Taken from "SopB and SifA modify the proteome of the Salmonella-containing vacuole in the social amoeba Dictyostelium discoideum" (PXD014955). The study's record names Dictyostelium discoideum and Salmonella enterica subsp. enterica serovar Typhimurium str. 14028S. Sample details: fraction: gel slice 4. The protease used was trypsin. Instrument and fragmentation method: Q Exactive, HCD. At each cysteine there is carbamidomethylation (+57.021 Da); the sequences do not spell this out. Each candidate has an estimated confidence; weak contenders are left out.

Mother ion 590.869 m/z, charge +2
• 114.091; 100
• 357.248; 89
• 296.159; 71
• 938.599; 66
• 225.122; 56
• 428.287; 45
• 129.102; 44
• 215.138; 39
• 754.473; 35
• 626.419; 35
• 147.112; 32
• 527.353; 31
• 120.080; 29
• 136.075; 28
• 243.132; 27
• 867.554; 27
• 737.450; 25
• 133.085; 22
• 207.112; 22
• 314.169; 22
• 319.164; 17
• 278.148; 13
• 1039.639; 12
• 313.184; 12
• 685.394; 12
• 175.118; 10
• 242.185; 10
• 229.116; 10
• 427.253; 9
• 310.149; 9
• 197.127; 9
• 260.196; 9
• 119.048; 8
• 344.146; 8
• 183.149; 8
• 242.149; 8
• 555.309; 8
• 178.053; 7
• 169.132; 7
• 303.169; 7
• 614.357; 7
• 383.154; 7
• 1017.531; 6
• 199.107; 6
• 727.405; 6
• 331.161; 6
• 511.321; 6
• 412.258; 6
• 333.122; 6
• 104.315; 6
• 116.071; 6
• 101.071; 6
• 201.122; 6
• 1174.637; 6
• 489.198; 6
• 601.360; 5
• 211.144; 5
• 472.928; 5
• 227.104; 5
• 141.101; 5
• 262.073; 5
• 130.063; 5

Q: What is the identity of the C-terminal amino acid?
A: That is lysine (K).

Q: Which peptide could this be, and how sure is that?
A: [Acetyl]-VTALQVVAPLK - good

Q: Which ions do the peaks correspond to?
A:
| m/z | ion |
|---|---|
| 114.091 | a1 |
| 357.248 | y3 |
| 296.159 | b3-18 |
| 938.599 | y9 |
| 225.122 | b2-18 |
| 428.287 | y4 |
| 129.102 | y1-18 |
| 215.138 | a2 |
| 754.473 | y7 |
| 626.419 | y6 |
| 147.112 | y1 |
| 527.353 | y5 |
| 243.132 | b2 |
| 867.554 | y8 |
| 737.450 | y7-17 |
| 314.169 | b3 |
| 1039.639 | y10 |
| 313.184 | internal-ALQ |
| 242.185 | y2-18 |
| 427.253 | b4 |
| 260.196 | y2 |
| 183.149 | internal-PL-28 |
| 242.149 | internal-LQ |
| 555.309 | b5 |
| 511.321 | y10-18(2+) |
| 101.071 | imm. Q |
| 211.144 | internal-PL |

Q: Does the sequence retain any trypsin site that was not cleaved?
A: The peptide contains none.

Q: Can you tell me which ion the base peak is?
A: m/z 114.091 is due to a1, that is, the first residue (V), charge 1+, minus CO.

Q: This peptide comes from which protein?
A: Major vault protein alpha (mvpA, P34118, Dictyostelium discoideum), residues 109 to 119.